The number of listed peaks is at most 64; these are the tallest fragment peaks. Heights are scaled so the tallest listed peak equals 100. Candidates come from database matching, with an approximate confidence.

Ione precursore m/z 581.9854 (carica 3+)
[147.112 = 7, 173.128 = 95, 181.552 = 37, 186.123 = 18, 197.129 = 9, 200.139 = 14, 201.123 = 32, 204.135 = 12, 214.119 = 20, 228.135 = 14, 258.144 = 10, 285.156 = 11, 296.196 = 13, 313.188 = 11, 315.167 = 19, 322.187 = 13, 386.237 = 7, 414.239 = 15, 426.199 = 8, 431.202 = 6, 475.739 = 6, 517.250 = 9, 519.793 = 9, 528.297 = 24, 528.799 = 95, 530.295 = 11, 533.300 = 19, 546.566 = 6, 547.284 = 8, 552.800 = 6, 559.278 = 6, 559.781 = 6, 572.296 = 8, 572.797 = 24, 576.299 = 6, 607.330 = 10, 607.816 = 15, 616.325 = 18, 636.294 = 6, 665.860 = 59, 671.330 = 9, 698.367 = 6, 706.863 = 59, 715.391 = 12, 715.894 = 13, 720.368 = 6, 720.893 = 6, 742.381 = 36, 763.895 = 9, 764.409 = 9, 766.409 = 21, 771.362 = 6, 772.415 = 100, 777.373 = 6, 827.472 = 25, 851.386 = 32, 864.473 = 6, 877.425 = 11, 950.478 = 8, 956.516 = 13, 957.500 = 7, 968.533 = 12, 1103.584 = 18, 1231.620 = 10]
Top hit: TVNVVQFEPNK[+57.0215]GAVGK
Match confidence: 65%
Neutral mass: 1742.934 Da
Fragment assignments: 147.112: y1, 173.128: a2, 186.123: y2-H2O, 200.139: internal VQ-CO, 201.123: b2, 204.135: y2, 214.119: internal VN, 228.135: internal VQ, 285.156: internal GAVG, 313.188: internal VNV, 315.167: b3, 386.237: a4, 414.239: b4, 607.816: y11-NH3^2, 616.325: y11^2, 665.860: y12^2, 715.391: y13^2, 715.894: y13^2 13C, 763.895: y14-NH3^2, 772.415: y14^2, 827.472: y8, 956.516: y9, 1103.584: y10

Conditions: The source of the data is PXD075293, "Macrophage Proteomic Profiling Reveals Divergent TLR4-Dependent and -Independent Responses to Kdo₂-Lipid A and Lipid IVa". Sample species: Mus musculus. Conditions of this sample: strain: immortalized bone-marrow-derived macrophages (iBMDM); material: cells; genotype: wild type; treatment: Pam3CSK4 priming then transfected Kdo2-lipid A (double stimulation); time: 6 h priming then 24 h transfection. Protein digestion was performed with trypsin. Instrument: LTQ Orbitrap Elite; fragmentation: HCD.